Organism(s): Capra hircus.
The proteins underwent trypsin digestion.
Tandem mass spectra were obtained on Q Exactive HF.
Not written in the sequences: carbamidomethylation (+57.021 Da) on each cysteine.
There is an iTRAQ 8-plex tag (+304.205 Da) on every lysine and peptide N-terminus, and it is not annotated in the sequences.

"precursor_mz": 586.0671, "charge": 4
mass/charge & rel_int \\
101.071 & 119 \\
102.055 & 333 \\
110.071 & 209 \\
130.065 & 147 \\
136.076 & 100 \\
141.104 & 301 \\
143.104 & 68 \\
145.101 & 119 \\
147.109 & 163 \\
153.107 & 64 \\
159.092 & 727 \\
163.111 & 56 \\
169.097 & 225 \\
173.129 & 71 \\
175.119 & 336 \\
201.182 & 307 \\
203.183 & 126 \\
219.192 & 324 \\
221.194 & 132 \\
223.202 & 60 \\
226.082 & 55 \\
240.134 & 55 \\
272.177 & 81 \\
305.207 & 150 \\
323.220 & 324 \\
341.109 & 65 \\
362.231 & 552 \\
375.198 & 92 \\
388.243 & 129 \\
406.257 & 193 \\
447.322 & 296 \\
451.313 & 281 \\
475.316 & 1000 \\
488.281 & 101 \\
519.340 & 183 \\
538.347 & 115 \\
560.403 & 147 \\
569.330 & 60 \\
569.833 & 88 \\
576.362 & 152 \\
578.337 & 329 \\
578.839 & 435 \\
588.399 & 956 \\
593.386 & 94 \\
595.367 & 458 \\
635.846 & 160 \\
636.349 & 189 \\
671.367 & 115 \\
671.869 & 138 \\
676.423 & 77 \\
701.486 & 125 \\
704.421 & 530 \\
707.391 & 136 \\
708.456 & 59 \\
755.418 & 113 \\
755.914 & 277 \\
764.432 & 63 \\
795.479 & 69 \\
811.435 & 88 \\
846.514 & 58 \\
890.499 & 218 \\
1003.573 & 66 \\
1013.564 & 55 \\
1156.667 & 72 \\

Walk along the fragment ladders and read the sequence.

Precursor m/z 586.0671, charge 4+, neutral mass 2340.239 Da.

y ladder as read from the C-terminus, with water plus a proton (19.018) as the base:
y1 451.313: +432.295 = K(+304.21)
y2 538.347: +87.034 = S
y3 595.367: +57.020 = G
y4 708.456: +113.089 = L/I
y5 795.479: +87.023 = S
Gap from the last y ion to MH+: 1545.77 = a stretch of undetermined residues

With a proton (1.007) as the starting point, the b ladder from the N-terminus reads:
b1 406.257: +405.250 = T with the terminal +304.21
b2 519.340: +113.083 = L/I
b3 576.362: +57.022 = G
b4 704.421: +128.059 = Q
b5 890.499: +186.078 = W
b6 1003.573: +113.074 = L/I

Given the precursor mass, the b ion at 1003.573 and the y ion at 795.479 break bonds that are 543.20 apart: a stretch of undetermined residues

From these steps alone: TLGQWL[gap 543.20]SLGSK. L stands for leucine or isoleucine, which have the same mass.

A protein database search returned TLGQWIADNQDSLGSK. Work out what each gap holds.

ADNQD weighs 543.193, for the gap of 543.20.
Peptide mass: 2340.253 Da (calculated).

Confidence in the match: very strong, 99%
Peak identities: 451.313 (y1 +K), 538.347 (y2 +S), 595.367 (y3 +G), 708.456 (y4 +L), 795.479 (y5 +S), 406.257 (b1 +T), 519.340 (b2 +L), 576.362 (b3 +G), 704.421 (b4 +Q), 890.499 (b5 +W), 1003.573 (b6 +I), 578.337 (y3-NH3), 676.423 (a4), 101.071 (immonium Q), 159.092 (immonium W)